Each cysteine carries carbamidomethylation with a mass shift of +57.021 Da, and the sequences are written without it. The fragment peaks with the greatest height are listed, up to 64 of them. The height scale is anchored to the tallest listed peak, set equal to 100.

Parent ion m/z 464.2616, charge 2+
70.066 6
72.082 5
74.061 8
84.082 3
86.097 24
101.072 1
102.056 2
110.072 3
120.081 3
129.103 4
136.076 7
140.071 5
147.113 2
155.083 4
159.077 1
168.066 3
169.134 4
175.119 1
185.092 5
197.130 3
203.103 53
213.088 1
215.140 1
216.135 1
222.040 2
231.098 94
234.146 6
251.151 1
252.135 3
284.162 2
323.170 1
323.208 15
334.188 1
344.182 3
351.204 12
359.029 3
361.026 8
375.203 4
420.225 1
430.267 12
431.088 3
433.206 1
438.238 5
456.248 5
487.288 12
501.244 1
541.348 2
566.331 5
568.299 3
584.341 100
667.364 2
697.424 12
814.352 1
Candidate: TEIPGPVSK, 99%
Modified residues: none; Molecular formula: C41H70N10O14; Precursor mass error: +1.5 ppm; Backbone bonds with an ion: 6 of 8; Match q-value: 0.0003; Order not shown by the fragments: T1-E2, P6-V7
Assigned peaks: {"70.066": "imm(P)", "72.082": "imm(V)", "74.061": "a1", "84.082": "imm(K-NH3)", "86.097": "imm(L/I)", "102.056": "imm(E)", "129.103": "y1-H2O", "147.113": "y1", "155.083": "internal-PG", "169.134": "internal-PV-CO", "197.130": "internal-PV", "203.103": "a2", "213.088": "b2-H2O", "216.135": "y2-H2O", "231.098": "b2", "234.146": "y2", "252.135": "internal-PGP", "284.162": "y6-NH3^2", "344.182": "b3", "351.204": "internal-PGPV", "430.267": "y4", "438.238": "internal-PGPVS", "487.288": "y5", "566.331": "y6-H2O", "584.341": "y6", "697.424": "y7"}

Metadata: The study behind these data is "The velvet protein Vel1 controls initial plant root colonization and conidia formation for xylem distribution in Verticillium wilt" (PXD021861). This sample is of Verticillium dahliae JR2 origin. The sample: strain: JR2; material: mycelium; medium: potato dextrose medium; time: 72 h growth; extract: GFP-Trap affinity pull-down. Proteins were cut into peptides with trypsin. MS used: Q Exactive HF. Processing: isotope clusters collapsed and converted to charge 1; other peaks left as measured.